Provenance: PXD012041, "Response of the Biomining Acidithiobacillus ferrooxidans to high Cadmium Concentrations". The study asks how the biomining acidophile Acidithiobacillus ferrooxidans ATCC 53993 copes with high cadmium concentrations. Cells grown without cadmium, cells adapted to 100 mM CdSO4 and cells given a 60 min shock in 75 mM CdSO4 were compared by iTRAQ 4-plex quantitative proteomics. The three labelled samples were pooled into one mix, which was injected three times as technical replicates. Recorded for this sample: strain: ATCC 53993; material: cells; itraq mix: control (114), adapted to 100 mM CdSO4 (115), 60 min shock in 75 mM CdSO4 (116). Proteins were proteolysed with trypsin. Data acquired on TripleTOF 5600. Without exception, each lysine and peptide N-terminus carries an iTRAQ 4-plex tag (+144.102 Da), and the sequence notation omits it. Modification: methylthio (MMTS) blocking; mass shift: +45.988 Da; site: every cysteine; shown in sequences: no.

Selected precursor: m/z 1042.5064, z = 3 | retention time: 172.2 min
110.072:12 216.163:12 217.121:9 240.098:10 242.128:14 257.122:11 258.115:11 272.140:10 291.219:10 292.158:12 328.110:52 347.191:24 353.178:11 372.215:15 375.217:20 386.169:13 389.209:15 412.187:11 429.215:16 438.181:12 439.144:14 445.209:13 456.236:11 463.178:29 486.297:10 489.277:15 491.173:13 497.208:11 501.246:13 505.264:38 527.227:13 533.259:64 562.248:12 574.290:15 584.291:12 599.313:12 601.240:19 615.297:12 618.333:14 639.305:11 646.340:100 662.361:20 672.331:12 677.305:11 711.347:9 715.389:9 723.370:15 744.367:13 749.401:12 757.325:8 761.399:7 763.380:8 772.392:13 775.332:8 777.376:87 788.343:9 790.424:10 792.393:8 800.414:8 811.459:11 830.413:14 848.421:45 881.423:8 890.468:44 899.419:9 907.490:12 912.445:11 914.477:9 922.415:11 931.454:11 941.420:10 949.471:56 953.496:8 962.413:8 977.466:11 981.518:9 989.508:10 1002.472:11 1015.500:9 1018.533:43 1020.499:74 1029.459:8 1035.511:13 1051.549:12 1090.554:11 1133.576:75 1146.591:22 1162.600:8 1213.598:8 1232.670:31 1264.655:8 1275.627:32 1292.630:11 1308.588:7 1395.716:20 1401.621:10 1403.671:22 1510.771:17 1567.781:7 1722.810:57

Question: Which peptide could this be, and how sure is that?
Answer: AMWLMLQQEQPDDYVIATGETWTVR
ID confidence: 0.99

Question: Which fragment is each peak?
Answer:
mz,ion
257.122,internal QQ
328.110,internal PDD
347.191,b2
491.173,internal PDDY
501.246,internal MLQQ
505.264,a3
533.259,b3
562.248,internal MWLM
646.340,b4
662.361,y5
777.376,b5
830.413,y7-H2O
848.421,y7
890.468,b6
931.454,y8-H2O
949.471,y8
1018.533,b7
1020.499,y9
1133.576,y10
1146.591,b8
1232.670,y11
1275.627,b9
1395.716,y12
1403.671,b10
1510.771,y13
1722.810,y15

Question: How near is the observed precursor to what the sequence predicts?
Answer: Calculated m/z 1042.5113 implies an error of -4.7 ppm.

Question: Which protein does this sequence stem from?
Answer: GDP-mannose 4,6-dehydratase (gmd, A0A2W1KM14), residues 229 to 253.

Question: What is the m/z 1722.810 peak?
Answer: m/z 1722.810 is labelled y15, which refers to the last 15 residues (PDDYVIATGETWTVR), charge 1+.

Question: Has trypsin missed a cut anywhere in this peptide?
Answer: There are none.